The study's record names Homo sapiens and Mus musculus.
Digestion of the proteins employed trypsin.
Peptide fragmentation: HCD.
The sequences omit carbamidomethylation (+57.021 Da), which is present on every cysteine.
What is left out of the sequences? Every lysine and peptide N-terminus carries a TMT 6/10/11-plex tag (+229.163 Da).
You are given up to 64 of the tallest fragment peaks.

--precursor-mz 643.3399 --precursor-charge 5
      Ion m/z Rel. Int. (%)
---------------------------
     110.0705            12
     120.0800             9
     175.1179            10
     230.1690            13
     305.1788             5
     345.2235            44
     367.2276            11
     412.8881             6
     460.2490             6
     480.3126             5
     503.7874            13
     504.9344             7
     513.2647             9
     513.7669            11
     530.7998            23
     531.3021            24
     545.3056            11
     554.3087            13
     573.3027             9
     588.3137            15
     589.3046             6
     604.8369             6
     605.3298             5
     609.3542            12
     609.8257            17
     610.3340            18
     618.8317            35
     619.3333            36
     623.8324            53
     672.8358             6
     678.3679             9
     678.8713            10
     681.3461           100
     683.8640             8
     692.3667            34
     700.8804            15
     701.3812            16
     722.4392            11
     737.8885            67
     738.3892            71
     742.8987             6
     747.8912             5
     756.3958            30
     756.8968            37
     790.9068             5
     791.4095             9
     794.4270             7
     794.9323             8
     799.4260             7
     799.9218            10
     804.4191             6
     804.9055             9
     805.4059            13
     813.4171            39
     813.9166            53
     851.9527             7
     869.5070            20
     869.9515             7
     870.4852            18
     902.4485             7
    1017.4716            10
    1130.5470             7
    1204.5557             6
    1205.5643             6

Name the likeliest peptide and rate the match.
HLEIFHTEFQNLLDADKNEDLGR, probability 0.99

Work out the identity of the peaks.
175.1179	y1 +R
345.2235	y3 +LG
460.2490	y4 +D
530.7998	y7²⁺ +KNE
588.3137	y8²⁺ +D
623.8324	y9²⁺ +A
681.3461	y10²⁺ +D
737.8885	y11²⁺ +L
794.4270	y12²⁺ +L
367.2276	b1 +H
480.3126	b2 +L
609.3542	b3 +E
305.1788	b3²⁺
722.4392	b4 +I
869.5070	b5 +F
503.7874	b6²⁺ +H
554.3087	b7²⁺ +T
618.8317	b8²⁺ +E
412.8881	b8³⁺
692.3667	b9²⁺ +F
756.3958	b10²⁺ +Q
813.4171	b11²⁺ +N
869.9515	b12²⁺ +L
672.8358	y10-NH3²⁺
545.3056	b7-H2O²⁺
609.8257	b8-H2O²⁺
804.9055	b11-NH3²⁺
110.0705	imm(H)
120.0800	imm(F)
230.1690	intact tag
531.3021	y7²⁺ iso1
619.3333	b8²⁺ iso1
738.3892	y11²⁺ iso1
756.8968	b10²⁺ iso1
794.9323	y12²⁺ iso1
805.4059	b11-NH3²⁺ iso1
813.9166	b11²⁺ iso1

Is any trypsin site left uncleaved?
Missed after K17; count 1.